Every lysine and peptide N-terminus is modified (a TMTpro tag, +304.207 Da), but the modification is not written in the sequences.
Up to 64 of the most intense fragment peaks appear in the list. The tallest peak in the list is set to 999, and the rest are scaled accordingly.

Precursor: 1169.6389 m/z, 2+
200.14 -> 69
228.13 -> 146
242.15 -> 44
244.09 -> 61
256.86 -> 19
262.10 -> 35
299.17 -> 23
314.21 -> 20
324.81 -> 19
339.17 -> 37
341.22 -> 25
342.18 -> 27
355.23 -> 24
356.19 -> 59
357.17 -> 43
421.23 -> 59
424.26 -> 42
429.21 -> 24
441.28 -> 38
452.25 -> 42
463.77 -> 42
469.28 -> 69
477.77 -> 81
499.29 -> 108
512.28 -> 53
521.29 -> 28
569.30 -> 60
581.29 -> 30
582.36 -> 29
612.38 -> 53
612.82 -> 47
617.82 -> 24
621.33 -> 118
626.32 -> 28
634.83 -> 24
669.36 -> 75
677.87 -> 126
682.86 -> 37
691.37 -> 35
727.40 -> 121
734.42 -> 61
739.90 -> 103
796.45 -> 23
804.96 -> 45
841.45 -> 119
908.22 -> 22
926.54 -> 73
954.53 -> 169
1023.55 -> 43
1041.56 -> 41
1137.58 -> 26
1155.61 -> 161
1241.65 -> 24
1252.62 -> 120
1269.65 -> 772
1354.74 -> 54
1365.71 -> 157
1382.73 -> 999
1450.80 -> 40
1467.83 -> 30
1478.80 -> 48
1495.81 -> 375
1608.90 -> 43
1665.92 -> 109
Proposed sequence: GHLDNISNNLLIGAINIEN
Certainty: 99%
Error: +0.8 ppm
Backbone bonds with an ion: 13 of 18
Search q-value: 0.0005
Protein's organism: Mus musculus
Residues whose order the peaks leave open: G1-H2, A14-I17, E18-N19
Peak annotations: 200.14 [int(NI-CO)], 228.13 [int(NI)], 242.15 [int(IGA)], 244.09 [y2-H2O], 262.10 [y2], 299.17 [int(AIN)], 341.22 [int(NLL)], 342.18 [int(NNL)], 355.23 [int(LIGA)], 356.19 [int(GAIN)], 357.17 [y3-H2O], 429.21 [int(NISN)], 499.29 [b2], 612.38 [b3], 626.32 [b9-H2O^2+], 682.86 [b10-H2O^2+], 727.40 [b4], 739.90 [b11-NH3^2+], 804.96 [b12^2+], 841.45 [b5], 926.54 [a6], 954.53 [b6], 1023.55 [b7-H2O], 1041.56 [b7], 1155.61 [b8], 1241.65 [a9], 1252.62 [b9-NH3], 1269.65 [b9], 1354.74 [a10], 1365.71 [b10-NH3], 1382.73 [b10], 1467.83 [a11], 1478.80 [b11-NH3], 1495.81 [b11], 1608.90 [b12], 1665.92 [b13]

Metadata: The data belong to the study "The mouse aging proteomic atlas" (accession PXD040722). The specimen is from Mus musculus. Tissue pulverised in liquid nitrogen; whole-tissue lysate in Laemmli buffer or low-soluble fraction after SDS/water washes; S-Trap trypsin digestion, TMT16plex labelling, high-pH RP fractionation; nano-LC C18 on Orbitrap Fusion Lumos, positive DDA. Recorded for this sample: strain: C57BL/6J; genotype: wild type; mixed in run: ages 6, 15, 24 and 30 months. The peptides come from proteins digested with trypsin. Instrument | Orbitrap Fusion Lumos.